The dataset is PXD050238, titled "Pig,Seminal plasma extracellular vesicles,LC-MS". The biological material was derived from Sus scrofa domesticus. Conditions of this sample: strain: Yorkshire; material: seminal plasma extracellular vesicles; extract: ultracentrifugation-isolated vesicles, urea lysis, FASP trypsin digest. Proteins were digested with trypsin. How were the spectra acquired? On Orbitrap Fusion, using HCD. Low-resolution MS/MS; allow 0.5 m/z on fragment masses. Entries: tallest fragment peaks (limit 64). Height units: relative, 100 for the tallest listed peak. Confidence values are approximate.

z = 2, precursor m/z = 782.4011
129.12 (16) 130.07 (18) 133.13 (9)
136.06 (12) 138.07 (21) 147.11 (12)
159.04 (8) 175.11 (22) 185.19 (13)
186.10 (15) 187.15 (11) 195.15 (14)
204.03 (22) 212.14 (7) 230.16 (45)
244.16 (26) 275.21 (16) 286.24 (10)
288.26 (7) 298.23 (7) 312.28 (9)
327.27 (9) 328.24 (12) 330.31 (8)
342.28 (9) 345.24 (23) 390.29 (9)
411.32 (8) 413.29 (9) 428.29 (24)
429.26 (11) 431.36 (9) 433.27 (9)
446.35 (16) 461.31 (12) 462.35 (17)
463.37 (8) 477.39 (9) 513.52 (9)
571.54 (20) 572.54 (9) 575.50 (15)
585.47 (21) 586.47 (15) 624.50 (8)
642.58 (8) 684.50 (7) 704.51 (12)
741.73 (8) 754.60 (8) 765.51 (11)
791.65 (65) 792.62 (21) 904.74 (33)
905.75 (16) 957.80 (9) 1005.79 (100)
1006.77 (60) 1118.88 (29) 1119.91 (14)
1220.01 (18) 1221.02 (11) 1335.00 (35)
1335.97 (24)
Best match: TQN[+0.9840]TITISELGTER 99%
PTMs: deamidation on N3 | Calculated monoisotopic mass: 1562.7788 Da | Precursor mass error: +5.7 ppm | Share of listed intensity explained: 55% | Order not fixed by the main ion series: T1-Q2, G11-R14
Ions assigned:
462.35 → y4
575.50 → y5 +L
704.51 → y6 +E
791.65 → y7 +S
904.74 → y8 +I
1005.79 → y9 +T
1118.88 → y10 +I
1220.01 → y11 +T
1335.00 → y12 +N[+0.9840]
230.16 → b2 +TQ
345.24 → b3 +N[+0.9840]
446.35 → b4 +T
212.14 → b2-H2O
327.27 → b3-H2O
328.24 → b3-NH3
428.29 → b4-H2O
642.58 → b6-H2O
792.62 → y7+i
905.75 → y8+i
1006.77 → y9+i
1119.91 → y10+i
1221.02 → y11+i
1335.97 → y12+i